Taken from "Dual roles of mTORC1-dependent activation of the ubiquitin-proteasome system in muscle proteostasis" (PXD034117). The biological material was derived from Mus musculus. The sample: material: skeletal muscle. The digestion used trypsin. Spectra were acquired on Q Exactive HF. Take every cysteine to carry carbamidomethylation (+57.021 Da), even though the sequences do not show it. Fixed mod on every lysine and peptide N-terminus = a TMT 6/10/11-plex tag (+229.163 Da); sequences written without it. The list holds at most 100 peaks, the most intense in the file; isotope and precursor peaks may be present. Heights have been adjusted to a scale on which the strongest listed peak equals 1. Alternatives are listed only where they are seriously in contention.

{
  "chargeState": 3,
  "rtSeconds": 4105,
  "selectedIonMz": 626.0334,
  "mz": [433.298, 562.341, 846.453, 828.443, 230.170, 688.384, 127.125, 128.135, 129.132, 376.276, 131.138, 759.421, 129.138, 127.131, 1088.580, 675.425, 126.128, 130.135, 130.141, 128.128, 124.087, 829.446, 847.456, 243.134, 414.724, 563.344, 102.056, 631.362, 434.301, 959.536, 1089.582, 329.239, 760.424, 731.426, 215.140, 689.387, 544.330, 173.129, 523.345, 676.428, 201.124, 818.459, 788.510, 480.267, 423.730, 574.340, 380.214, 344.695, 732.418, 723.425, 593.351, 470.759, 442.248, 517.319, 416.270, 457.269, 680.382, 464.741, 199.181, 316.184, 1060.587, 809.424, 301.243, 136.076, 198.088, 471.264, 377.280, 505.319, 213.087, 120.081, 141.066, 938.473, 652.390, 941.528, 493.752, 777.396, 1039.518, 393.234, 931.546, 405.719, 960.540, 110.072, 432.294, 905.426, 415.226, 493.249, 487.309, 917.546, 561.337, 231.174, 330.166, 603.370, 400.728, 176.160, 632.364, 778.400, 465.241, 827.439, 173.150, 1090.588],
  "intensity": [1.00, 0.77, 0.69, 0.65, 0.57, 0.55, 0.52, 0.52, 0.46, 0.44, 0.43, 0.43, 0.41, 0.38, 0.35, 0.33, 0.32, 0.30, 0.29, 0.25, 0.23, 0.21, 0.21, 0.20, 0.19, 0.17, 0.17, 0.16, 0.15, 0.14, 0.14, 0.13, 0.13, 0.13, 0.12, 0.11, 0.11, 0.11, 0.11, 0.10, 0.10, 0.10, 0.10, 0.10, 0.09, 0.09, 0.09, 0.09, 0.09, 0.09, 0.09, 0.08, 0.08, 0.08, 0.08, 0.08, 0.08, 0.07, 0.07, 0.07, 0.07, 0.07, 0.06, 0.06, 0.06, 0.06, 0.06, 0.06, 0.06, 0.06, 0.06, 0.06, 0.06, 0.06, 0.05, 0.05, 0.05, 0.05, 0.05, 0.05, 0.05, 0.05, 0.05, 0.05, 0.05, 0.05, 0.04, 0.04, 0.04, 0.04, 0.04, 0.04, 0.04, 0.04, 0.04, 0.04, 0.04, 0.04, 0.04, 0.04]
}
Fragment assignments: 376.276: y1 +K, 433.298: y2 +G, 562.341: y3 +E, 675.425: y4 +L, 788.510: y5 +L, 917.546: y6 +E, 680.382: y12++, 329.239: b1 +V, 416.270: b2 +S, 517.319: b3 +T, 574.340: b4 +G, 631.362: b5 +G, 688.384: b6 +G, 759.421: b7 +A, 846.453: b8 +S, 959.536: b9 +L, 1088.580: b10 +E, 544.330: y3-H2O, 828.443: b8-H2O, 941.528: b9-H2O, 301.243: a1, 603.370: a5, 731.426: a7, 818.459: a8, 931.546: a9, 1060.587: a10, 173.129: int. SL-CO, 201.124: int. SL, 215.140: int. LE-CO, 243.134: int. LE, 330.166: int. SLE, 102.056: imm. E, 230.170: cleaved tag, 126.128: tag reporter, 127.125: tag reporter, 127.131: tag reporter, 128.128: tag reporter, 128.135: tag reporter, 129.132: tag reporter, 129.138: tag reporter, 130.135: tag reporter, 130.141: tag reporter, 131.138: tag reporter, 231.174: cleaved tag 13C, 377.280: y1 13C, 434.301: y2 13C, 563.344: y3 13C, 632.364: b5 13C, 676.428: y4 13C, 689.387: b6 13C, 760.424: b7 13C, 829.446: b8-H2O 13C, 847.456: b8 13C, 960.540: b9 13C, 1089.582: b10 13C, 1090.588: b10 13C2
Top candidate: VSTGGGASLELLEGK (0.99)
Error: +3.5 ppm
Matched intensity: 81%
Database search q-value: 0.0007
Precursor neutral mass: 1875.078 Da
Cleavage: one end was not made by the enzyme
Stretches of unproven order: none